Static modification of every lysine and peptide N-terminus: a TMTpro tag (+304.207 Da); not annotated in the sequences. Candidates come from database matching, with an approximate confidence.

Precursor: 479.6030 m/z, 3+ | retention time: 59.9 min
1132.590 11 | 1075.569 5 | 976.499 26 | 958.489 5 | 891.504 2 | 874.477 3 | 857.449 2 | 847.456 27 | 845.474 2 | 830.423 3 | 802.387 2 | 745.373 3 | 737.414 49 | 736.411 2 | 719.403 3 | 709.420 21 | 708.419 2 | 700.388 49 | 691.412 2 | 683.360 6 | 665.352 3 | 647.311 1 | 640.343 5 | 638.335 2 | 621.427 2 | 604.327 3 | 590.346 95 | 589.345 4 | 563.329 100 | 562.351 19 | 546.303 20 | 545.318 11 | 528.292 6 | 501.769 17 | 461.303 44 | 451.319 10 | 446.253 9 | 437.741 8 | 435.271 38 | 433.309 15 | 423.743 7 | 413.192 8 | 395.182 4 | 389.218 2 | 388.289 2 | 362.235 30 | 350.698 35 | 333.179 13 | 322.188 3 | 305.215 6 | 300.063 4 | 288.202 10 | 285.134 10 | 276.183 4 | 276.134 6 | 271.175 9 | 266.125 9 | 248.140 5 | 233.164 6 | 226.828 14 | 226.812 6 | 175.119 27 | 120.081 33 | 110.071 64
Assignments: 110.07 = imm(H); 120.08 = imm(F); 175.12 = y(1); 248.14 = int QF-CO; 266.13 = int HQ; 271.18 = y(2)-NH3; 276.13 = int QF; 285.13 = int FH; 288.20 = y(2); 305.22 = whole tag; 350.70 = y(5)(2+); 362.24 = b(1); 389.22 = int QFI; 413.19 = int FHQ; 433.31 = a(2); 435.27 = y(3); 437.74 = b(5)(2+); 461.30 = b(2); 501.77 = b(6)(2+); 545.32 = y(4)-H2O; 546.30 = y(4)-NH3; 562.35 = a(3); 563.33 = y(4); 590.35 = b(3); 683.36 = y(5)-NH3; 700.39 = y(5); 709.42 = a(4); 719.40 = b(4)-H2O; 737.41 = b(4); 830.42 = y(6)-NH3; 847.46 = y(6); 874.48 = b(5); 958.49 = y(7)-H2O; 976.50 = y(7); 1075.57 = y(8)
Sequences that fit:
  GVEFHQFIR [0.99]
Monoisotopic mass: 1435.7897 Da; Precursor error: -1.7 ppm; Matched intensity: 86%; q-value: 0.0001; Taxon: Bdellovibrio bacteriovorus; Order not shown by the fragments: none

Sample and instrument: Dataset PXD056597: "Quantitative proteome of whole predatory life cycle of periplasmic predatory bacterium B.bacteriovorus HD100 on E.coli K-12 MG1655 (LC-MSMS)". This sample is of Bdellovibrio bacteriovorus HD100 origin. Conditions of this sample: strain: HD100 and K-12 MG1655; material: cell pellet; genotype: wild type; medium: Ca/HEPES buffer. The peptides come from proteins digested with trypsin. For these measurements the instrument was Orbitrap Fusion Lumos.